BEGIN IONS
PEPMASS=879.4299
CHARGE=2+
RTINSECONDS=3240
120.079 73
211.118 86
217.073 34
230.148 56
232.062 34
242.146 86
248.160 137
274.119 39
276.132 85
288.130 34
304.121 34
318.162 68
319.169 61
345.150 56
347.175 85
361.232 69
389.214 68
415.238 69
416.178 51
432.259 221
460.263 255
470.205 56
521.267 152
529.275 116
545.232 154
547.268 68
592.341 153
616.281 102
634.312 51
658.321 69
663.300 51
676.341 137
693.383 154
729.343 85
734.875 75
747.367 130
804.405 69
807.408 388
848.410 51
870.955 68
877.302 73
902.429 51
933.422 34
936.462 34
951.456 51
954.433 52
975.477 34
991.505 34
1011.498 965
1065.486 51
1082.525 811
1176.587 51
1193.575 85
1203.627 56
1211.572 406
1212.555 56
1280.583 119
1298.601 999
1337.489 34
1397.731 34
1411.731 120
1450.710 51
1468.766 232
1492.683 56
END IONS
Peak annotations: {"248.160": "y2 +TK", "521.267": "y4 +C[+57.0215]L", "807.408": "y7 +NTA", "1011.498": "y9 +GF", "1082.525": "y10 +A", "1211.572": "y11 +E", "1298.601": "y12 +S", "347.175": "b4", "460.263": "b5 +L", "676.341": "b7 +SE", "747.367": "b8 +A", "951.456": "b10 +GF", "1065.486": "b11 +N", "230.148": "y2-18", "936.462": "y8-18", "1193.575": "y11-18", "1280.583": "y12-18", "1450.710": "y14-18", "529.275": "b6-18", "658.321": "b7-18", "729.343": "b8-18", "1492.683": "b15-18", "432.259": "a5", "274.119": "internal-C[+57.0215]L", "276.132": "internal-AFG", "120.079": "imm F"}
Peptide candidates:
1) AAFGLSEAGFNTAC[+57.0215]LTK: 99%
PTMs: carbamidomethylation on C14; Chemical formula: C77H120N20O25S; Calculated monoisotopic mass: 1756.8454 Da; Precursor error: -0.1 ppm; Explained intensity: 68%; Bonds covered: 9 of 16; Taxon: Mus musculus; Observed mass: 1756.845 Da

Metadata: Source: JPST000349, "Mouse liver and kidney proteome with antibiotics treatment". organism=Mus musculus. The proteins were cleaved with trypsin. Instrument = TripleTOF 5600.